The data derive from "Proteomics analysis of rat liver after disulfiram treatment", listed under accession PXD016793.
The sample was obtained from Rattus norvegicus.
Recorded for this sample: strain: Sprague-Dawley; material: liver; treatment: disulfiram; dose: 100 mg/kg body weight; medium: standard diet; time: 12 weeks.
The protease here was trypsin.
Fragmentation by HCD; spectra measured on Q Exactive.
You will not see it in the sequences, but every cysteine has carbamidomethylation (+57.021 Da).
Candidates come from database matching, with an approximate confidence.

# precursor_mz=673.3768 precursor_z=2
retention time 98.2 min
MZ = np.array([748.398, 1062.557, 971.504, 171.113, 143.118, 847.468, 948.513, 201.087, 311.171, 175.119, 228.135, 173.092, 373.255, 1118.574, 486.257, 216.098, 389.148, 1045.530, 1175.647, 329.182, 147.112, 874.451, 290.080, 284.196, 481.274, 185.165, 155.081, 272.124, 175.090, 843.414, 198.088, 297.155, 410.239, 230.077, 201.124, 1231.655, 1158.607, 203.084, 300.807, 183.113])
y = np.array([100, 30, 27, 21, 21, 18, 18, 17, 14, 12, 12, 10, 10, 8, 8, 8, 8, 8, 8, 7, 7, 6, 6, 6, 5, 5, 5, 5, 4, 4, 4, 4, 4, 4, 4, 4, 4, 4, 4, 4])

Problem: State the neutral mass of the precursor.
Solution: Result 1344.739 Da; calc: (m/z − 1.00728) × 2.

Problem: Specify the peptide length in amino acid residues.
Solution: Length: 12 residues.

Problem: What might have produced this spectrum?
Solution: AVINTVPYDVVR
P(correct): 99%
Other contenders: none found

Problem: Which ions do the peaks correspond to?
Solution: 175.119 -> y1, 373.255 -> y3, 748.398 -> y6, 847.468 -> y7, 948.513 -> y8, 1062.557 -> y9, 1175.647 -> y10, 171.113 -> b2, 284.196 -> b3, 1045.530 -> y9-NH3, 1158.607 -> y10-NH3, 481.274 -> b5-H2O, 143.118 -> a2, 183.113 -> internal-TV-H2O, 198.088 -> internal-NT-H2O, 201.124 -> internal-TV, 216.098 -> internal-NT, 228.135 -> internal-IN, 311.171 -> internal-INT-H2O, 329.182 -> internal-INT
Another precursor seems to contribute: AEAECEVLFPGYTHLQR/3 at m/z 673.99, with 201.087 -> b2, 272.124 -> b3, 874.451 -> y7, 971.504 -> y8, 1118.574 -> y9, 1231.655 -> y10